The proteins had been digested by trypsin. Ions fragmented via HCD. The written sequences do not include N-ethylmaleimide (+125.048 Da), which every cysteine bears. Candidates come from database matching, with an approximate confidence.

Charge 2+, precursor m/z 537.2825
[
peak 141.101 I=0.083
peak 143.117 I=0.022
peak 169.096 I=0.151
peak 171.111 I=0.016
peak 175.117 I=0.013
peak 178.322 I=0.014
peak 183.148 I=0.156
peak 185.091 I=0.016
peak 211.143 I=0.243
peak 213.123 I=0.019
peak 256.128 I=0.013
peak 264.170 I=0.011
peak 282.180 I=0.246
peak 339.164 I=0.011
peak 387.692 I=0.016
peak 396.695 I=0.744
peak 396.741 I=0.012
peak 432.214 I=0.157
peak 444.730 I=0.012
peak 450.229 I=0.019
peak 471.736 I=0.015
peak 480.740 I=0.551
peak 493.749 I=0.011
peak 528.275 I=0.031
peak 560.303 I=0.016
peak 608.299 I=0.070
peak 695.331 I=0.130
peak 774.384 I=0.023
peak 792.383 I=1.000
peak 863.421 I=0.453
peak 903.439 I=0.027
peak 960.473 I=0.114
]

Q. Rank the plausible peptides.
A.
#1 LPAPSASSSTR (0.99)

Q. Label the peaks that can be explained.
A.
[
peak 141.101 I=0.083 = int PA-CO
peak 143.117 I=0.022 = unknown
peak 169.096 I=0.151 = int PA
peak 171.111 I=0.016 = unknown
peak 175.117 I=0.013 = y1
peak 178.322 I=0.014 = unknown
peak 183.148 I=0.156 = a2
peak 185.091 I=0.016 = int PS
peak 211.143 I=0.243 = b2
peak 213.123 I=0.019 = unknown
peak 256.128 I=0.013 = int APS
peak 264.170 I=0.011 = b3-H2O
peak 282.180 I=0.246 = b3
peak 339.164 I=0.011 = y7-H2O^2+
peak 387.692 I=0.016 = y8-H2O^2+
peak 396.695 I=0.744 = y8^2+
peak 396.741 I=0.012 = unknown
peak 432.214 I=0.157 = y9^2+
peak 444.730 I=0.012 = unknown
peak 450.229 I=0.019 = y4
peak 471.736 I=0.015 = y10-H2O^2+
peak 480.740 I=0.551 = y10^2+
peak 493.749 I=0.011 = unknown
peak 528.275 I=0.031 = p-H2O^2+
peak 560.303 I=0.016 = unknown
peak 608.299 I=0.070 = y6
peak 695.331 I=0.130 = y7
peak 774.384 I=0.023 = unknown
peak 792.383 I=1.000 = y8
peak 863.421 I=0.453 = y9
peak 903.439 I=0.027 = unknown
peak 960.473 I=0.114 = y10
]